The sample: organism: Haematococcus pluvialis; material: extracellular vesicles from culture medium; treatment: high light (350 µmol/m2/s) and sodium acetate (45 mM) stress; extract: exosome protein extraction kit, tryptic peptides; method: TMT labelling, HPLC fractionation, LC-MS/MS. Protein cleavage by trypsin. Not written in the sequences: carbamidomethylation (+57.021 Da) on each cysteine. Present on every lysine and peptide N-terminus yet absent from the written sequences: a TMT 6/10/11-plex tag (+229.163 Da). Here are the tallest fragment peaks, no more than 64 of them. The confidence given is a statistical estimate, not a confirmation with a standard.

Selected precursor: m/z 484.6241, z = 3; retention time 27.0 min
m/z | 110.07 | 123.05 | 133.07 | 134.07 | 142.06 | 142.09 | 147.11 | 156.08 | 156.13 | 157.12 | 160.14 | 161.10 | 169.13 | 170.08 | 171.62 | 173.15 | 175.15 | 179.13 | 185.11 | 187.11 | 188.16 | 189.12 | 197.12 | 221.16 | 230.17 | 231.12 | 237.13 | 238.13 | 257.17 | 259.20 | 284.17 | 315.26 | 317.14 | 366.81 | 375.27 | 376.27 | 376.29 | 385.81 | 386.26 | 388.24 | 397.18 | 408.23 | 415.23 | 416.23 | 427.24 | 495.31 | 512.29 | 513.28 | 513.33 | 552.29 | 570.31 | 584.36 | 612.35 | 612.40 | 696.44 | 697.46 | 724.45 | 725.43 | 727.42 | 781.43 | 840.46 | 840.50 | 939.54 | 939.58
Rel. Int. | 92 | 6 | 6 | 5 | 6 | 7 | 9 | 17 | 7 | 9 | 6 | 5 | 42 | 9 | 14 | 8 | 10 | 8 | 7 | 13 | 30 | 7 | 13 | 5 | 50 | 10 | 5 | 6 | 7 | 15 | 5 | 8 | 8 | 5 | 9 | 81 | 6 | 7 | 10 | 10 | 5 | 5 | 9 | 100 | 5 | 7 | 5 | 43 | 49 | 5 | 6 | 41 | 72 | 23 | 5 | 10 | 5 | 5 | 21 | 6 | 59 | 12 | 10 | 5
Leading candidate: GEPVIDVHK (99%)
Matched intensity: 64% | Backbone bonds with an ion: 7 of 8 | From protein: Nuclear movement family protein (HaLaN_23232, A0A699ZRI5) | Location: 347-355 | Stretches of unproven order: G1-E2
Peak labels: y1 = 376.27, y2 = 513.33, y2^2+ = 257.17, y3 = 612.40, y4 = 727.42, y5 = 840.50, y6 = 939.58, b2 = 416.23, b3 = 513.28, b4 = 612.35, b5 = 725.43, b6 = 840.46, b7 = 939.54, a1 = 259.20, a2 = 388.24, a4 = 584.36, int VH = 237.13, H immonium = 110.07, intact tag = 230.17